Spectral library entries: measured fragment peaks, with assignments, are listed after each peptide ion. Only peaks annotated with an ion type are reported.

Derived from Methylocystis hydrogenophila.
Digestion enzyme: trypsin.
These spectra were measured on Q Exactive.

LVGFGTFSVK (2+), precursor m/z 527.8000
x 86.097 | abundance 0.71 | ion Imm-L/I;
x 120.081 | abundance 0.06 | ion Imm-F;
x 129.102 | abundance 0.03 | ion y1-18;
x 130.087 | abundance 0.01 | ion y1-17;
x 147.113 | abundance 0.04 | ion y1;
x 157.097 | abundance 0.01 | ion internal VG;
x 177.102 | abundance 0.04 | ion internal GF-28;
x 185.165 | abundance 1.00 | ion a2;
x 205.097 | abundance 0.02 | ion internal GF;
x 213.160 | abundance 0.25 | ion b2;
x 246.181 | abundance 0.03 | ion y2;
x 270.181 | abundance 0.06 | ion b3;
x 333.213 | abundance 0.09 | ion y3;
x 363.165 | abundance 0.02 | ion internal GFGT;
x 480.282 | abundance 0.05 | ion y4;
x 581.329 | abundance 0.02 | ion y5;
x 638.350 | abundance 0.16 | ion y6;
x 785.418 | abundance 0.05 | ion y7;
x 824.430 | abundance 0.04 | ion y8-18;
x 842.440 | abundance 0.71 | ion y8;
x 941.507 | abundance 0.09 | ion y9
Match probability: 0.99

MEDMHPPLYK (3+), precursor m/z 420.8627
x 102.055 | abundance 0.05 | ion Imm-E;
x 104.053 | abundance 1.00 | ion Imm-M;
x 110.072 | abundance 0.90 | ion Imm-H;
x 129.102 | abundance 0.35 | ion y1-18;
x 130.086 | abundance 0.33 | ion y1-17;
x 136.076 | abundance 0.42 | ion Imm-Y;
x 147.113 | abundance 0.33 | ion y1;
x 183.150 | abundance 0.03 | ion internal PL-28;
x 211.144 | abundance 0.07 | ion internal PL;
x 227.066 | abundance 0.03 | ion internal ED-18;
x 233.095 | abundance 0.21 | ion a2;
x 235.119 | abundance 0.03 | ion internal HP;
x 241.112 | abundance 0.06 | ion internal MH-28;
x 245.077 | abundance 0.10 | ion internal ED;
x 260.660 | abundance 0.03 | ion y4^2;
x 261.090 | abundance 0.08 | ion b2;
x 269.106 | abundance 0.13 | ion internal MH;
x 292.167 | abundance 0.03 | ion y2-18;
x 308.197 | abundance 0.11 | ion internal PPL;
x 309.186 | abundance 0.27 | ion y5^2;
x 310.176 | abundance 0.22 | ion y2;
x 374.208 | abundance 0.04 | ion internal PLY;
x 376.117 | abundance 0.10 | ion b3;
x 377.716 | abundance 0.16 | ion y6^2;
x 384.133 | abundance 0.12 | ion internal DMH;
x 423.261 | abundance 0.04 | ion y3;
x 443.238 | abundance 0.06 | ion y7^2;
x 471.260 | abundance 0.13 | ion internal PPLY;
x 500.750 | abundance 0.13 | ion y8^2;
x 513.175 | abundance 0.13 | ion internal EDMH;
x 520.313 | abundance 0.30 | ion y4;
x 556.266 | abundance 0.17 | ion y9-18^2;
x 565.272 | abundance 0.12 | ion y9^2;
x 616.221 | abundance 0.03 | ion a5;
x 617.366 | abundance 0.95 | ion y5;
x 644.216 | abundance 0.03 | ion b5;
x 754.423 | abundance 0.07 | ion y6
Match probability: 0.99

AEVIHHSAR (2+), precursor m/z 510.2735
x 72.082 | abundance 0.30 | ion Imm-V;
x 84.045 | abundance 0.02 | ion Imm-E-18;
x 86.097 | abundance 0.09 | ion Imm-L/I;
x 102.056 | abundance 0.07 | ion Imm-E;
x 110.072 | abundance 0.37 | ion Imm-H;
x 112.087 | abundance 0.02 | ion Imm-R-17;
x 173.092 | abundance 0.25 | ion a2;
x 175.119 | abundance 0.19 | ion y1;
x 201.087 | abundance 0.88 | ion b2;
x 246.157 | abundance 0.06 | ion y2;
x 251.150 | abundance 0.08 | ion internal IH;
x 272.160 | abundance 0.06 | ion a3;
x 275.126 | abundance 0.06 | ion internal HH;
x 300.155 | abundance 0.60 | ion b3;
x 304.157 | abundance 0.77 | ion y5^2;
x 333.188 | abundance 0.29 | ion y3;
x 350.220 | abundance 0.03 | ion internal VIH;
x 351.693 | abundance 0.02 | ion y6-18^2;
x 360.699 | abundance 0.36 | ion y6^2;
x 410.233 | abundance 0.42 | ion y7^2;
x 452.236 | abundance 0.02 | ion y4-18;
x 453.222 | abundance 0.02 | ion y4-17;
x 465.750 | abundance 0.06 | ion y8-18^2;
x 470.247 | abundance 0.77 | ion y4;
x 474.755 | abundance 0.12 | ion y8^2;
x 501.266 | abundance 0.06 | ion parent-18^2;
x 522.302 | abundance 0.08 | ion a5;
x 550.300 | abundance 0.11 | ion b5;
x 590.284 | abundance 0.03 | ion y5-17;
x 607.307 | abundance 1.00 | ion y5;
x 659.366 | abundance 0.02 | ion a6;
x 687.356 | abundance 0.05 | ion b6;
x 720.389 | abundance 0.46 | ion y6;
x 774.388 | abundance 0.02 | ion b7;
x 819.460 | abundance 0.24 | ion y7
Match probability: 0.99

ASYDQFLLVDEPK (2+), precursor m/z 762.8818
x 129.102 | abundance 0.05 | ion y1-18;
x 131.082 | abundance 0.10 | ion a2;
x 136.076 | abundance 1.00 | ion Imm-Y;
x 147.113 | abundance 0.04 | ion y1;
x 159.077 | abundance 0.15 | ion b2;
x 223.108 | abundance 0.14 | ion internal SY-28;
x 226.154 | abundance 0.06 | ion y2-18;
x 244.093 | abundance 0.09 | ion internal DQ;
x 244.166 | abundance 0.53 | ion y2;
x 251.103 | abundance 0.11 | ion internal SY;
x 261.160 | abundance 0.04 | ion internal FL;
x 276.135 | abundance 0.04 | ion internal QF;
x 279.098 | abundance 0.19 | ion internal YD;
x 304.129 | abundance 0.16 | ion b3-18;
x 355.198 | abundance 0.19 | ion y3-18;
x 366.130 | abundance 0.09 | ion internal SYD;
x 373.208 | abundance 0.10 | ion y3;
x 391.161 | abundance 0.08 | ion internal DQF;
x 407.156 | abundance 0.12 | ion internal YDQ;
x 437.166 | abundance 0.12 | ion b4;
x 488.235 | abundance 0.34 | ion y4;
x 504.246 | abundance 0.05 | ion internal DQFL;
x 535.798 | abundance 0.06 | ion y9-18^2;
x 547.217 | abundance 0.04 | ion b5-18;
x 548.201 | abundance 0.04 | ion b5-17;
x 565.224 | abundance 0.05 | ion b5;
x 587.303 | abundance 0.36 | ion y5;
x 694.283 | abundance 0.04 | ion b6-18;
x 700.388 | abundance 0.49 | ion y6;
x 712.291 | abundance 0.05 | ion b6;
x 813.471 | abundance 0.49 | ion y7;
x 960.540 | abundance 0.49 | ion y8;
x 1071.572 | abundance 0.12 | ion y9-17;
x 1088.599 | abundance 0.18 | ion y9;
x 1203.625 | abundance 0.34 | ion y10;
x 1366.689 | abundance 0.06 | ion y11
Match probability: 0.99

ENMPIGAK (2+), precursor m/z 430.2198
x 70.066 | abundance 0.12 | ion Imm-P;
x 84.045 | abundance 0.12 | ion Imm-E-18;
x 84.082 | abundance 0.02 | ion Imm-K-17;
x 86.097 | abundance 1.00 | ion Imm-L/I;
x 87.056 | abundance 0.01 | ion Imm-N;
x 101.071 | abundance 0.01 | ion internal GA-28;
x 102.056 | abundance 0.15 | ion a1;
x 104.053 | abundance 0.37 | ion Imm-M;
x 129.066 | abundance 0.01 | ion internal GA;
x 129.103 | abundance 0.11 | ion y1-18;
x 130.087 | abundance 0.04 | ion y1-17;
x 147.113 | abundance 0.13 | ion y1;
x 183.149 | abundance 0.10 | ion internal PI-28;
x 211.145 | abundance 0.02 | ion internal PI;
x 216.098 | abundance 0.04 | ion a2;
x 218.150 | abundance 0.03 | ion y2;
x 226.082 | abundance 0.15 | ion b2-18;
x 227.066 | abundance 0.01 | ion b2-17;
x 243.158 | abundance 0.12 | ion y5^2;
x 244.093 | abundance 0.14 | ion b2;
x 268.166 | abundance 0.03 | ion internal PIG;
x 275.171 | abundance 0.33 | ion y3;
x 339.203 | abundance 0.06 | ion internal PIGA;
x 357.122 | abundance 0.03 | ion b3-18;
x 388.256 | abundance 0.11 | ion y4;
x 485.308 | abundance 0.63 | ion y5;
x 599.317 | abundance 0.04 | ion y6-17;
x 616.350 | abundance 0.10 | ion y6
Match probability: 0.99